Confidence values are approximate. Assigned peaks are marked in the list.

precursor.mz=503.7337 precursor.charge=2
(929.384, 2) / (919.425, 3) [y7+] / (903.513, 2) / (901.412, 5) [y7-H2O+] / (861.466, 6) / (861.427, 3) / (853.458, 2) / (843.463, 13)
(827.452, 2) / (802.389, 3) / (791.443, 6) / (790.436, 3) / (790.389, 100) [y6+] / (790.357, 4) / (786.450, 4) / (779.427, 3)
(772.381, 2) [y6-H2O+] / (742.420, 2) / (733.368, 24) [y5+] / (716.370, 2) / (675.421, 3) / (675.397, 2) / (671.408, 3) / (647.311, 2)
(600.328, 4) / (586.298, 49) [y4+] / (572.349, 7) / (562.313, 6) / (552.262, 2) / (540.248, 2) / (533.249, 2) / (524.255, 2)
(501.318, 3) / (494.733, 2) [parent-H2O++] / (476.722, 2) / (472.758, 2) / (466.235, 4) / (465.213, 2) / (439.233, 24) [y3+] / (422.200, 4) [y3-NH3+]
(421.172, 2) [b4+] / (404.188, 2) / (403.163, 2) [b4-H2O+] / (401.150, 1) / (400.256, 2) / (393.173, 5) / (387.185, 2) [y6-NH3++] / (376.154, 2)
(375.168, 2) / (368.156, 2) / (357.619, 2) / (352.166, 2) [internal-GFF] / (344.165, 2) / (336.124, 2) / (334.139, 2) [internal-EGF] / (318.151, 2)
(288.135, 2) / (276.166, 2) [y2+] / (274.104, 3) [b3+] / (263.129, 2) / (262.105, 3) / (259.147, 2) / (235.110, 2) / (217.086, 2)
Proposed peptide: SEGFFYTR
Confidence: confident, 99%
Lower-ranked matches: none close
Mods: none
Chemical formula: C47H63N11O14
Share of listed intensity explained: 63%
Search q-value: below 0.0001
From protein: PtrB, protease (ptrB, Q57EG6)
Location: 197-204
Taxon: Brucella abortus
Neutral mass: 1005.453 Da
Stretches of unproven order: T7-R8

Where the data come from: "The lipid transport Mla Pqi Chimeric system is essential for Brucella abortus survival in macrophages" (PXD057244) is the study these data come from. The specimen is from Brucella abortus. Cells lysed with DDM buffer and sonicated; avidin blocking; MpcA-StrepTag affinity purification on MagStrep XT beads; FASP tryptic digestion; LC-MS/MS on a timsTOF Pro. Sample details: material: cell lysate; extract: Strep-tag affinity pull-down of MpcA (MagStrep XT beads). Enzyme used for proteolysis: trypsin. Mass spectrometer used: timsTOF Pro.